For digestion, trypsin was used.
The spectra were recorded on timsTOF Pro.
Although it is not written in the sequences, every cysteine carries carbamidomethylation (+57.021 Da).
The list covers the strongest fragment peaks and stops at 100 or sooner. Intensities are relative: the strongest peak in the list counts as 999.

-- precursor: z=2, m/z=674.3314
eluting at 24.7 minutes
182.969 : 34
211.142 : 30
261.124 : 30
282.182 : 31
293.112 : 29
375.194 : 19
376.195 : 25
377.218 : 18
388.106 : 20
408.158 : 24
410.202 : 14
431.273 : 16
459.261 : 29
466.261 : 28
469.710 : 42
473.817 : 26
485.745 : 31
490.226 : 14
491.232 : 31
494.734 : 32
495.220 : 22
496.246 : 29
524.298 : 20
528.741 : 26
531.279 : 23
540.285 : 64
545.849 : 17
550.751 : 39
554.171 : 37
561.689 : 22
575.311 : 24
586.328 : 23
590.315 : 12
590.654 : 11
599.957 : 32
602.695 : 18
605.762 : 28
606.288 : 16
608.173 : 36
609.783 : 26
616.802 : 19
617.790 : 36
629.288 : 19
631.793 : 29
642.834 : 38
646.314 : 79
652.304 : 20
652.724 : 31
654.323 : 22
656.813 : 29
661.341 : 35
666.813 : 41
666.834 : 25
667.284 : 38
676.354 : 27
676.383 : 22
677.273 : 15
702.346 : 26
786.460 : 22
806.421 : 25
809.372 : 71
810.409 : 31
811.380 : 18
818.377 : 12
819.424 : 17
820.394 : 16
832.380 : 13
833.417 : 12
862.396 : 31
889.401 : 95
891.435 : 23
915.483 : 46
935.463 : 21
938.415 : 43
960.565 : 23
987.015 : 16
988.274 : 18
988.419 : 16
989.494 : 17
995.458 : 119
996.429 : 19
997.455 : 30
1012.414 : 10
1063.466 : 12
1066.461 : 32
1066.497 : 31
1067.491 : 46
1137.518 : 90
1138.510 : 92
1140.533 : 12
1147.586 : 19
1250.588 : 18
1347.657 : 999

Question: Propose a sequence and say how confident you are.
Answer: PLAAGEYGVDAER
Estimated probability: 0.99

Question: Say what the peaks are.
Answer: 211.142 [b2], 282.182 [b3], 375.194 [y3], 469.710 [y8 2+], 490.226 [y4], 616.802 [y12-H2O 2+], 629.288 [y6-NH3], 646.314 [y6], 702.346 [b7], 809.372 [y7], 938.415 [y8], 995.458 [y9], 1066.497 [y10], 1137.518 [y11], 1250.588 [y12], 1347.657 [precursor]